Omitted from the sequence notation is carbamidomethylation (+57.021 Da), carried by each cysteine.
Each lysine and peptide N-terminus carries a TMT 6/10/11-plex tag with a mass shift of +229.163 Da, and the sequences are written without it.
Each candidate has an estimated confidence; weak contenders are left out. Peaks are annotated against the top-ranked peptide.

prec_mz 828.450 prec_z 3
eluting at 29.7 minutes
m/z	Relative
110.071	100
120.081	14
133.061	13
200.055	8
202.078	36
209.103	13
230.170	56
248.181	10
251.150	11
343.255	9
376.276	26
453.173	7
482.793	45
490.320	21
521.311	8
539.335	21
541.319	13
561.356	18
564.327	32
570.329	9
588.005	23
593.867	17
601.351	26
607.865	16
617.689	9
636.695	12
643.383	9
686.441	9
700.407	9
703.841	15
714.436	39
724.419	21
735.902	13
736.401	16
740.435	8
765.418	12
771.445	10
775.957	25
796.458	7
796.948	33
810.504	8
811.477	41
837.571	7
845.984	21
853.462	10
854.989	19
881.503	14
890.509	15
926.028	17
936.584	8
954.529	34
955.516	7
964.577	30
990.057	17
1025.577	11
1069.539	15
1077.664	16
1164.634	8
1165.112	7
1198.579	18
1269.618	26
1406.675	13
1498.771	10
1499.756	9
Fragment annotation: y1 +K (376.276), y2 +N (490.320), y3 +A (561.356), y4 +Y (724.419), y5 +E (853.462), y7 +DT (1069.539), y8 +E (1198.579), y9 +A (1269.618), y10 +H (1406.675), y10^2 (703.841), b1 +L (343.255), b4 +SGN (601.351), b5 +I (714.436), b7 +LH (964.577), b7^2 (482.793), b8 +L (1077.664), b8^2 (539.335), b9^2 +H (607.865), b10^2 +A (643.383), b12^2 +ED (765.418), a5 (686.441), a7 (936.584), int. HA (209.103), int. LH (251.150), int. HAED (453.173), immonium H (110.071), cleaved tag (230.170)
Likeliest peptide: LSGNILHLHAEDTEYANK (confidence 99%)
Formula: C104[13C]8H177N27[15N]2O34 | Bond coverage: 14 of 17 | From protein: Beta sliding clamp (dnaN, A0A1Z3W2L5) | Precursor neutral mass: 2482.328 Da

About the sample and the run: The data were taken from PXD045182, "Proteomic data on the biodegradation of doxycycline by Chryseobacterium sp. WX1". This sample is of Chryseobacterium sp. P567 origin. Sample conditions: strain: WX1; material: cells; time: 24 h; medium: doxycycline degradation medium. Protein digestion was performed with trypsin. MS/MS on Orbitrap Exploris 480, fragmentation by HCD.